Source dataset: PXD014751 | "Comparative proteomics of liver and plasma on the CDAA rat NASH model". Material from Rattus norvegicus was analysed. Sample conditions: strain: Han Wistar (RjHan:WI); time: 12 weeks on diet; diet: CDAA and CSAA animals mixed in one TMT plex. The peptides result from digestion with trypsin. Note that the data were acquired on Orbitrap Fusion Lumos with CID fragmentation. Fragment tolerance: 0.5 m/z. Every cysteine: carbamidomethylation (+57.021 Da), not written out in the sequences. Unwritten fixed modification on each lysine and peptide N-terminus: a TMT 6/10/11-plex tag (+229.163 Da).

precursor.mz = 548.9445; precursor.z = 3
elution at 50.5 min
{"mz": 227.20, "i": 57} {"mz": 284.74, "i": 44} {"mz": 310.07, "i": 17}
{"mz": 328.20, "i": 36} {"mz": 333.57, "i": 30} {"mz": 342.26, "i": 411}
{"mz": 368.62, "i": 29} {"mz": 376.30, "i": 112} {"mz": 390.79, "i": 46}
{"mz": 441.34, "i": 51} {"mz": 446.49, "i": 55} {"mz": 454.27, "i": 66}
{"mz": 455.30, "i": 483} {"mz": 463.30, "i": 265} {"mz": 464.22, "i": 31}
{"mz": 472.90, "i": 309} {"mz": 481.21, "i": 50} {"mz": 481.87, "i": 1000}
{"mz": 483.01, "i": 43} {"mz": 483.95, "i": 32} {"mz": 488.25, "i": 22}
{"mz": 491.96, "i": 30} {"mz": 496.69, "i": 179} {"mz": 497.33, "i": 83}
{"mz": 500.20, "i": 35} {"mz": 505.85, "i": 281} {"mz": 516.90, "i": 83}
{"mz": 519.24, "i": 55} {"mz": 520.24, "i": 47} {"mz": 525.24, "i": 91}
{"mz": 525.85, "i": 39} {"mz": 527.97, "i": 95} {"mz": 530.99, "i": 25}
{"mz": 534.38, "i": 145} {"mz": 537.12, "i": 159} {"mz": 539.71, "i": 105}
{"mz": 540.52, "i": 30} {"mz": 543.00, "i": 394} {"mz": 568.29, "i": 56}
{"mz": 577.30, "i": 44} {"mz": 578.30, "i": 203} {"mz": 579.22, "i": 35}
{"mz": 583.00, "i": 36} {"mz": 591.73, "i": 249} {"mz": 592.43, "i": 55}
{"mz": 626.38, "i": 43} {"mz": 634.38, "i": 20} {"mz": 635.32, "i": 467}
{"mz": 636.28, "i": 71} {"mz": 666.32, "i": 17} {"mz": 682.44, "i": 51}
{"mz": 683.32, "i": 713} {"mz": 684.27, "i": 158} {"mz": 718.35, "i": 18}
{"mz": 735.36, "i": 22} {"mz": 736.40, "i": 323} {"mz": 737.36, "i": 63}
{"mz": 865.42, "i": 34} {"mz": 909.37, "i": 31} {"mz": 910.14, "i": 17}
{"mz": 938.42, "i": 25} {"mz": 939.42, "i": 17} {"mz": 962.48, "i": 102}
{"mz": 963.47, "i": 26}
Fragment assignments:
m/z 376.30: y1 +K
m/z 463.30: y2 +S
m/z 578.30: y3 +D
m/z 635.32: y4 +G
m/z 736.40: y5 +T
m/z 368.62: y5²⁺
m/z 865.42: y6 +E
m/z 962.48: y7 +P
m/z 481.87: y7²⁺
m/z 539.71: y8²⁺ +D
m/z 454.27: b2 +SH
m/z 568.29: b3 +N
m/z 284.74: b3²⁺
m/z 683.32: b4 +D
m/z 342.26: b4²⁺
m/z 390.79: b5²⁺ +P
m/z 909.37: b6 +E
m/z 455.30: b6²⁺
m/z 505.85: b7²⁺ +T
m/z 534.38: b8²⁺ +G
m/z 591.73: b9²⁺ +D
m/z 472.90: y7-H2O²⁺
m/z 496.69: b7-H2O²⁺
m/z 525.24: b8-H2O²⁺
m/z 543.00: precursor-H2O³⁺
m/z 464.22: y2 iso1
m/z 579.22: y3 iso1
m/z 636.28: y4 iso1
m/z 684.27: b4 iso1
m/z 737.36: y5 iso1
m/z 963.47: y7 iso1
Potential peptides: {"SHNDPETGDSK": "almost certain"}
Mods: only the fixed ones
Molecular formula: C62[13C]8H111N17[15N]2O26
Intensity explained: 82%
Protein match: Lipopolysaccharide-responsive and beige-like anchor protein (Lrba, A0A0G2JYR4)
Taxon: Rattus norvegicus
Precursor neutral mass: 1643.812 Da
Order taken from the database: S1-H2